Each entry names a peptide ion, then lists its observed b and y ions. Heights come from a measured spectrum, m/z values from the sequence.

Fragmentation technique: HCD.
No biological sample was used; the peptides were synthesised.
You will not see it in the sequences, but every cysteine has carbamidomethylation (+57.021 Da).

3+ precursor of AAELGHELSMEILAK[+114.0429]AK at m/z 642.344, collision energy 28
- 143.081|9 "b2"
- 147.113|7 "y1"
- 218.150|10 "y2"
- 272.124|5 "b3"
- 322.708|11 "y5++"
- 379.250|5 "y6++"
- 454.727|5 "b9++"
- 460.288|27 "y3"
- 509.292|2 "y8++"
- 520.247|4 "b10++"
- 531.325|91 "y4"
- 579.289|3 "b6"
- 584.769|35 "b11++"
- 641.311|8 "b12++"
- 644.409|100 "y5"
- 697.853|3 "b13++"
- 708.331|6 "b7"
- 757.493|37 "y6"
- 770.911|5 "y13++"
- 821.415|14 "b8"
- 827.453|4 "y14++"
- 886.536|16 "y7"
- 891.975|11 "y15++"
- 908.447|27 "b9"
- 927.493|3 "y16++"
- 1017.576|4 "y8"
- 1039.488|15 "b10"
- 1104.608|4 "y9"
- 1168.530|73 "b11"
- 1281.614|23 "b12"
- 1394.698|2 "b13"

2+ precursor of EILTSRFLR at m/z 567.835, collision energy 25
- 175.119|61 "y1"
- 243.134|23 "b2"
- 288.203|4 "y2"
- 339.706|3 "y5++"
- 356.218|5 "b3"
- 390.230|5 "y6++"
- 435.271|7 "y3"
- 446.772|9 "y7++"
- 503.314|100 "y8++"
- 678.405|3 "y5"
- 700.399|4 "b6"
- 779.452|4 "y6"
- 847.467|3 "b7"
- 892.536|3 "y7"
- 960.551|31 "b8"

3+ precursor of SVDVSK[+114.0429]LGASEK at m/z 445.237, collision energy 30
- 147.113|17 "y1"
- 187.108|100 "b2"
- 276.155|5 "y2"
- 302.135|27 "b3"
- 363.187|18 "y3"
- 401.203|5 "b4"
- 423.738|5 "y7++"
- 434.225|13 "y4"
- 467.254|29 "y8++"
- 491.246|83 "y5"
- 516.788|5 "y9++"
- 574.301|8 "y10++"
- 604.330|65 "y6"
- 730.373|3 "b6"
- 846.468|10 "y7"
- 933.500|40 "y8"

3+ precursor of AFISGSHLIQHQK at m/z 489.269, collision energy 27
- 147.113|1 "y1"
- 219.113|19 "b2"
- 275.171|2 "y2"
- 412.230|2 "y3"
- 452.262|3 "y7++"
- 495.778|2 "y8++"
- 524.288|10 "y9++"
- 540.289|2 "y4"
- 567.804|72 "y10++"
- 624.346|100 "y11++"
- 653.373|5 "y5"
- 697.881|10 "y12++"
- 766.457|3 "y6"

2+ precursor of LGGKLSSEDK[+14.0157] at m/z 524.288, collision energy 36
- 161.128|27 "y1"
- 171.113|11 "b2"
- 228.134|3 "b3"
- 276.155|40 "y2"
- 356.229|20 "b4"
- 405.198|5 "y3"
- 410.724|12 "y7++"
- 439.235|14 "y8++"
- 467.746|55 "y9++"
- 469.313|14 "b5"
- 492.230|16 "y4"
- 556.345|2 "b6"
- 579.262|83 "y5"
- 692.346|100 "y6"
- 772.420|2 "b8"
- 820.441|6 "y7"
- 877.463|12 "y8"
- 887.447|2 "b9"
- 934.484|30 "y9"

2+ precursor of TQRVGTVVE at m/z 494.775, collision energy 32
- 148.060|42 "y1"
- 230.114|2 "b2"
- 247.129|29 "y2"
- 322.180|3 "b6++"
- 371.714|5 "b7++"
- 386.215|7 "b3"
- 542.305|4 "b5"
- 643.352|31 "b6"
- 742.421|100 "b7"
- 759.436|6 "y7"
- 841.489|22 "b8"

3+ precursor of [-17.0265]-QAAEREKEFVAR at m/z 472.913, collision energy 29
- 173.116|1 "y3++"
- 175.119|16 "y1"
- 183.076|7 "b2"
- 246.156|34 "y2"
- 246.650|6 "y4++"
- 254.114|4 "b3"
- 311.171|1 "y5++"
- 345.224|44 "y3"
- 375.219|6 "y6++"
- 383.156|3 "b4"
- 398.701|3 "b7++"
- 439.740|1 "y7++"
- 463.222|60 "b8++"
- 492.293|100 "y4"
- 517.791|18 "y8++"
- 536.757|13 "b9++"
- 539.257|12 "b5"
- 582.312|17 "y9++"
- 586.291|3 "b10++"
- 617.831|18 "y10++"
- 621.336|60 "y5"
- 621.809|2 "b11++"
- 653.349|1 "y11++"
- 668.300|27 "b6"
- 749.430|3 "y6"
- 796.395|25 "b7"
- 878.473|1 "y7"
- 925.437|7 "b8"

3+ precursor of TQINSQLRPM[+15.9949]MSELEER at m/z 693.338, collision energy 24
- 230.114|49 "b2"
- 343.198|10 "b3"
- 471.262|4 "b8++"
- 647.300|10 "y10++"
- 672.331|4 "b6"
- 703.842|10 "y11++"
- 767.871|4 "y12++"
- 811.387|18 "y13++"
- 868.409|57 "y14++"
- 924.951|100 "y15++"
- 1137.491|2 "y9"

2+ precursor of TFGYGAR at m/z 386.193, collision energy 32
- 175.119|19 "y1"
- 246.156|3 "y2"
- 249.123|7 "b2"
- 303.178|13 "y3"
- 306.145|3 "b3"
- 466.241|13 "y4"
- 523.262|100 "y5"
- 670.331|13 "y6"

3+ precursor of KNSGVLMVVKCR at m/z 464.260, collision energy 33
- 175.119|100 "y1"
- 232.126|4 "y3++"
- 243.145|5 "b2"
- 281.660|13 "y4++"
- 330.177|7 "b3"
- 331.194|14 "y5++"
- 335.150|21 "y2"
- 387.199|3 "b4"
- 396.715|14 "y6++"
- 453.257|15 "y7++"
- 463.245|60 "y3"
- 464.768|36 "b9++"
- 486.267|29 "b5"
- 502.791|3 "y8++"
- 531.302|10 "y9++"
- 562.313|89 "y4"
- 574.818|18 "y10++"
- 599.351|35 "b6"
- 631.839|20 "y11++"
- 661.381|60 "y5"
- 730.392|19 "b7"
- 792.422|31 "y6"
- 829.460|5 "b8"
- 905.506|16 "y7"
- 1004.574|2 "y8"
- 1061.596|2 "y9"

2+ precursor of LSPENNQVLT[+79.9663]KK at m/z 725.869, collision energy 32
- 147.113|12 "y1"
- 201.123|17 "b2"
- 275.208|11 "y2"
- 512.763|8 "y8++"
- 569.306|5 "y4"
- 625.811|100 "y10++"
- 668.374|20 "y5"
- 669.327|19 "y11++"
- 910.476|6 "y7"
- 1024.519|12 "y8"
- 1250.614|13 "y10"

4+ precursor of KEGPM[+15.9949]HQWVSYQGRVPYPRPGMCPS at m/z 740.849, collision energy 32
- 106.050|2 "y1"
- 203.103|58 "y2"
- 258.145|4 "b2"
- 315.166|1 "b3"
- 348.660|12 "b6++"
- 363.133|9 "y3"
- 412.690|32 "b7++"
- 505.729|21 "b8++"
- 555.263|14 "b9++"
- 559.254|4 "b5"
- 567.604|2 "b14+++"
- 581.263|2 "y10++"
- 598.779|3 "b10++"
- 648.248|4 "y6"
- 680.311|2 "b11++"
- 687.332|1 "b17+++"
- 696.313|21 "b6"
- 708.847|2 "y12++"
- 737.358|14 "y13++"
- 801.387|17 "y14++"
- 804.067|2 "b20+++"
- 823.074|1 "b21+++"
- 824.372|9 "b7"
- 850.393|3 "y21+++"
- 866.755|3 "b22+++"
- 882.744|2 "y22+++"
- 882.919|22 "y15++"
- 901.402|8 "y8"
- 901.751|9 "y23+++"
- 920.098|9 "b23+++"
- 926.435|100 "y16++"
- 944.765|5 "y24+++"
- 975.969|45 "y17++"
- 1010.451|2 "b8"
- 1069.009|39 "y18++"
- 1133.038|12 "y19++"
- 1161.518|7 "y10"
- 1201.568|5 "y20++"